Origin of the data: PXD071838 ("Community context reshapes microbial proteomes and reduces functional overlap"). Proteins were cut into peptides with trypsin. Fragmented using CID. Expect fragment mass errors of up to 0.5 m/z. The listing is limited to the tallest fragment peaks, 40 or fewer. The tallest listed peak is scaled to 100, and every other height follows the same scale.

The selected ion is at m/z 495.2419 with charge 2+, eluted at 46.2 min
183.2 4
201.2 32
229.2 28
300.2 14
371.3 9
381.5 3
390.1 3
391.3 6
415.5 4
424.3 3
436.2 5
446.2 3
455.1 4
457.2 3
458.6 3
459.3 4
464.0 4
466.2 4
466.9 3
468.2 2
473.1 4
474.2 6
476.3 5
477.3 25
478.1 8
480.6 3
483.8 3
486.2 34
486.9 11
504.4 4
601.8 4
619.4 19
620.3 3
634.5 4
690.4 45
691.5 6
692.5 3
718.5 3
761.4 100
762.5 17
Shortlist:
#1 DLAADLDEK: secure, 99%
Chemical formula: C41H68N10O18
Precursor mass error: -2.1 ppm
Intensity explained: 64%
Cleavages seen: 5 of 8
Source protein: Electron transfer flavoprotein alpha subunit (SAMN02745229_03518, A0A1M6DFY9)
Protein positions: 33-41
Species: Butyrivibrio fibrisolvens
Order taken from the database: D1-L2, D7-K9
Peak labels:
mz,ion
391.3,y3
504.4,y4
619.4,y5
690.4,y6
761.4,y7
229.2,b2
300.2,b3
371.3,b4
468.2,b5-H2O
201.2,a2
620.3,y5+i
691.5,y6+i
762.5,y7+i